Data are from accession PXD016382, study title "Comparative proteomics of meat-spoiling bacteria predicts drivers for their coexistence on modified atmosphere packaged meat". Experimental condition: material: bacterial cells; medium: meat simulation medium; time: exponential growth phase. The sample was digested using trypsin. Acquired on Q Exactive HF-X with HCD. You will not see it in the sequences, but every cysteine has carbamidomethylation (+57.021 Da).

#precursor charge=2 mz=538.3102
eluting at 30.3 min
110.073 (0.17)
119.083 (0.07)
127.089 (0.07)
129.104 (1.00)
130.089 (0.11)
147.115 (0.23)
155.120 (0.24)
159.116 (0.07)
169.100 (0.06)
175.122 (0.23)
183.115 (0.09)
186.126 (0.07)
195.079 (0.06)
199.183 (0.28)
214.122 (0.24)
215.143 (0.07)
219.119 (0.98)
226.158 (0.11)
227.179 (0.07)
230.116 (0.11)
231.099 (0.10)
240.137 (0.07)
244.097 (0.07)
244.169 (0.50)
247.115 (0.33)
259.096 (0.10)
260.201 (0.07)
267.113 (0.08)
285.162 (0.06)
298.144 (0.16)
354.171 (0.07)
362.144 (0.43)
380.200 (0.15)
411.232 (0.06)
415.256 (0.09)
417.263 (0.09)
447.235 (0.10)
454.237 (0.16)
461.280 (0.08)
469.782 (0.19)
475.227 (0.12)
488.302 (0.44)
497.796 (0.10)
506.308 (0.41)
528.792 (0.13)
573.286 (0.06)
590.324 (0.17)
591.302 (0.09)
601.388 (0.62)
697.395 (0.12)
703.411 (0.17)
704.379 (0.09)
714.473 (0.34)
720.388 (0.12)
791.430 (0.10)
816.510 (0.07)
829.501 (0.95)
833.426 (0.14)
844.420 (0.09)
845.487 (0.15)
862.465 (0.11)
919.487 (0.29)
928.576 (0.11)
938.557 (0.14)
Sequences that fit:
1) M(ox)VDIIANKR: high, 99%
Molecular formula: C45H82N14O14S
Matched intensity: 45%
Bond coverage: 7 of 8
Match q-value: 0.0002
Ions assigned:
y1	175.12
y3	417.26
y4	488.30
y5	601.39
y6	714.47
y7	829.50
y7²⁺	415.26
y8	928.58
b2	247.12
b3	362.14
b4	475.23
b2-CH4SO	183.12
b3-CH4SO	298.14
b4-CH4SO	411.23
a2	219.12
a4	447.24
prec-CH4SO²⁺	506.31